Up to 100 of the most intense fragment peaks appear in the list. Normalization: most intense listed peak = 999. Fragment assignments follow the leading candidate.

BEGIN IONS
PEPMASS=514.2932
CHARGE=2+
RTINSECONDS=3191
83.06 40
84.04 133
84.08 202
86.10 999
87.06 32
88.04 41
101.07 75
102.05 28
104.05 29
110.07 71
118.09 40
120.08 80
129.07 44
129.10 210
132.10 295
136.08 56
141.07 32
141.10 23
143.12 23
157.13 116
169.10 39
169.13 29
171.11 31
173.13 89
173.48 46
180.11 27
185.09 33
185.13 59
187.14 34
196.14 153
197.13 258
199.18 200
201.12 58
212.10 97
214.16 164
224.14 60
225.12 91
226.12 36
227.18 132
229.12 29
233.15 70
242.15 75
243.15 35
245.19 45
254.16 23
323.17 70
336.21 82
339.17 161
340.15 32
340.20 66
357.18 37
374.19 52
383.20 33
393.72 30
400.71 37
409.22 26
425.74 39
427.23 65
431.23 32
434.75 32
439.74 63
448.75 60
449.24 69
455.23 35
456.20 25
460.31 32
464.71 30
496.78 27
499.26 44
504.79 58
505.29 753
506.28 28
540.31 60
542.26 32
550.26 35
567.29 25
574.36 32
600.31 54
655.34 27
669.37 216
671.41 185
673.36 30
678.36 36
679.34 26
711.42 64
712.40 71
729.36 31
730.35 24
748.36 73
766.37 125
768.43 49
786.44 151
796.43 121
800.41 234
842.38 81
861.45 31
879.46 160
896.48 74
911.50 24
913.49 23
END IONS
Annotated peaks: y1 (132.10) | y2 (245.19) | y4 (460.31) | y5 (574.36) | y6 (671.41) | y6(2+) (336.21) | y7 (786.44) | y7(2+) (393.72) | b2 (242.15) | b3 (357.18) | b8 (896.48) | b8(2+) (448.75) | y2-H2O (227.18) | b2-H2O (224.14) | b2-NH3 (225.12) | b3-H2O (339.17) | b3-NH3 (340.15) | b5-H2O (550.26) | b6-H2O (678.36) | b6-NH3 (679.34) | b7-NH3 (766.37) | b7-H2O(2+) (383.20) | b8-NH3 (879.46) | b8-H2O(2+) (439.74) | a1 (101.07) | a2 (214.16) | precursor-H2O(2+) (505.29) | internal SL-CO (173.13) | internal SL (201.12) | internal PN (212.10) | internal LD (229.12) | internal NK (243.15) | internal PNK (340.20) | internal PNKS (427.23) | internal DPNK (455.23) | internal PNKSL (540.31) | Q-NH3 immonium (84.04) | K-NH3 immonium (84.08) | L/I immonium (86.10) | N immonium (87.06) | D immonium (88.04)
Possible peptides:
  QLDPNKSLL 99%
Modifications: none
Precursor mass error: +0.9 ppm
Bond coverage: 6 of 8
Measured neutral mass: 1026.572 Da

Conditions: The sample was taken from Homo sapiens. The sample: run type: fraction series; strain: SK-N-MC expressing HLA-A*02:01; material: cells; health: Ewing sarcoma; treatment: interferon gamma; dose: 100 IU/mL; time: 24 h; extract: HLA class I peptides (bb7.2 immunoprecipitation); fraction: 8. The spectra come from peptides that were not subjected to protease digestion. The peptide ions were fragmented by HCD; the mass spectrometer was Orbitrap Fusion.